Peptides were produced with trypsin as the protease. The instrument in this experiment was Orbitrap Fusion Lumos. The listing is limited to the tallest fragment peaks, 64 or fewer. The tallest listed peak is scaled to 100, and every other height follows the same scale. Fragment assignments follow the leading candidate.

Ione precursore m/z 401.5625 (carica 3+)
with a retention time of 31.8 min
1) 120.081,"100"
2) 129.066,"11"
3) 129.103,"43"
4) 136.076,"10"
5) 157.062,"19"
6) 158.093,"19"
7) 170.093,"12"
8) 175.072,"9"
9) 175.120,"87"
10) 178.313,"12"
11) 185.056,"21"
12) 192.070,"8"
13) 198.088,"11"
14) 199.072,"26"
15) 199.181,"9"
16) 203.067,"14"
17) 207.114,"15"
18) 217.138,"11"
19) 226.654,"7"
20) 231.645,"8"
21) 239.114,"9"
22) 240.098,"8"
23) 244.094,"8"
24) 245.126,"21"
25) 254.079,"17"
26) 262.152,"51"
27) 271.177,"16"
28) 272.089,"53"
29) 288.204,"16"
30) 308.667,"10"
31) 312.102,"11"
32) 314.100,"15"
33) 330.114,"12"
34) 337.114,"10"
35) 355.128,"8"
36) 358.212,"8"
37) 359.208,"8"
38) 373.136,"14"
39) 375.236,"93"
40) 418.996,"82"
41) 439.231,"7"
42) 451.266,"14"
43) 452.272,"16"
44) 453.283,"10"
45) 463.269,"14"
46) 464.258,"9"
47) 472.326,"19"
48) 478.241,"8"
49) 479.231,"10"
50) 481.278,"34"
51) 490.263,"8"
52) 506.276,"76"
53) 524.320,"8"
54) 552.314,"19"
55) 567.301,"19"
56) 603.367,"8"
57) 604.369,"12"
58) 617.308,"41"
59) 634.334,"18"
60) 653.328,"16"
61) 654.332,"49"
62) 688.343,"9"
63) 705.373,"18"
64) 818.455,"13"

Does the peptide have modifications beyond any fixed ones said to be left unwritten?
No modification to report.

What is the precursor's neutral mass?
M = (m/z − 1.00728) × 3 = 1201.666 Da.

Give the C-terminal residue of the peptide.
It is arginine (R).

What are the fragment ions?
158.09 (y1-NH3) | 175.12 (y1) | 239.11 (b2-H2O) | 240.10 (b2-NH3) | 245.13 (y2-NH3) | 262.15 (y2) | 308.67 (y5-H2O^2+) | 358.21 (y3-NH3) | 375.24 (y3) | 481.28 (b4-NH3) | 506.28 (y4) | 552.31 (b5-NH3) | 617.31 (y5-NH3) | 634.33 (y5) | 688.34 (y6-NH3) | 705.37 (y6) | 818.46 (y7)

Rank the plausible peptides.
QQKLAQMLSR
Conf.: 99%

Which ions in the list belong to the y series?
y1, y2, y3, y4, y5, y6 and y7.

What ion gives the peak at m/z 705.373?
The ion y6 gives the peak at m/z 705.373; it corresponds to the last 6 residues (AQMLSR), charge 1+.